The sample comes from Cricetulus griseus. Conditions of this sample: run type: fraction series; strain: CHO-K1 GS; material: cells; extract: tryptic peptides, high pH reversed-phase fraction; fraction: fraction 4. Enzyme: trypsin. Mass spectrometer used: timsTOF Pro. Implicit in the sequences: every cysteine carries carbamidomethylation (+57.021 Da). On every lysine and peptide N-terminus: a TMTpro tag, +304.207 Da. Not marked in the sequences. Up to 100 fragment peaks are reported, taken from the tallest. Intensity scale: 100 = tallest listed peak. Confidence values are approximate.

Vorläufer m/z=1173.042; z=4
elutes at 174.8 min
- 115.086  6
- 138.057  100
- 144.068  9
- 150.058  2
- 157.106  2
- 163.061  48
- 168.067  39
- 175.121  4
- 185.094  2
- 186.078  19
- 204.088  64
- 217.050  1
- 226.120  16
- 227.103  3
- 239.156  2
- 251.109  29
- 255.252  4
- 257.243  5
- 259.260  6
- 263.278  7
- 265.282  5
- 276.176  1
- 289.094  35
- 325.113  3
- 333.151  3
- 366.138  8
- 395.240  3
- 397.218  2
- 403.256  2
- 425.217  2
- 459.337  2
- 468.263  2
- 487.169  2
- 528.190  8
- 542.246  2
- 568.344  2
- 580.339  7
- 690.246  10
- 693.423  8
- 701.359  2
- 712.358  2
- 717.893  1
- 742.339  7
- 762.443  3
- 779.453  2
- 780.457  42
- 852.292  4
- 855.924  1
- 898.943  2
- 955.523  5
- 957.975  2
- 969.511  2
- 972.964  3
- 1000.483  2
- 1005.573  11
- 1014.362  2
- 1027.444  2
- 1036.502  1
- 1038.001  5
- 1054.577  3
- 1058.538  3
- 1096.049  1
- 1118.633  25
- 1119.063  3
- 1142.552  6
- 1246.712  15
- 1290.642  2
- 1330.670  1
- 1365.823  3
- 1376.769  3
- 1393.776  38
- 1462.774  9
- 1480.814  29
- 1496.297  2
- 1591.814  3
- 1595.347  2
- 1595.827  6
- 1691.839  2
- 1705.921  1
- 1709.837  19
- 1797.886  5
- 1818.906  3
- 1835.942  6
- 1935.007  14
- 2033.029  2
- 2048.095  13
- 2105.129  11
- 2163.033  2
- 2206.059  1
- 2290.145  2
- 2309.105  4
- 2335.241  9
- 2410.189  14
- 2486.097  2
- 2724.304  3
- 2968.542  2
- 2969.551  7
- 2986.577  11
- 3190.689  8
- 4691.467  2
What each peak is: 138.06 [ox HexNAc fragment] | 144.07 [ox HexNAc fragment] | 168.07 [ox HexNAc-2H2O] | 175.12 [y1] | 185.09 [int. SP] | 186.08 [ox HexNAc-H2O] | 204.09 [ox HexNAc] | 226.12 [int. PQ] | 227.10 [int. PE] | 366.14 [ox HexHexNAc] | 425.22 [y3] | 528.19 [ox Hex2HexNAc] | 580.34 [b2] | 693.42 [b3] | 701.36 [int. PQLQFS] | 762.44 [b4-H2O] | 780.46 [b4] | 1005.57 [b6] | 1118.63 [b7] | 1246.71 [b8] | 1376.77 [b9-NH3] | 1393.78 [b9] | 1462.77 [b10-H2O] | 1480.81 [b10] | 1595.35 [Y1²⁺] | 1818.91 [b13-NH3] | 1835.94 [b13] | 1935.01 [b14] | 2048.10 [b15] | 2105.13 [b16] | 2335.24 [b18] | 2986.58 [Y0]
Possible sequences:
1. FQISPQLQFSPEEVLGMVLN[Glycan:HexNAc2Hex8]YSR, 0.90
Modified residues: an N-glycan of composition HexNAc2Hex8 on N20
Elemental formula: C194[13C]7H319N33[15N]2O89S
Share of listed intensity explained: 61%
Neutral mass: 4688.139 Da
Order not shown by the fragments: F1-Q2, P5-Q6, P11-E13, M17-V18, L19-N20, Y21-S22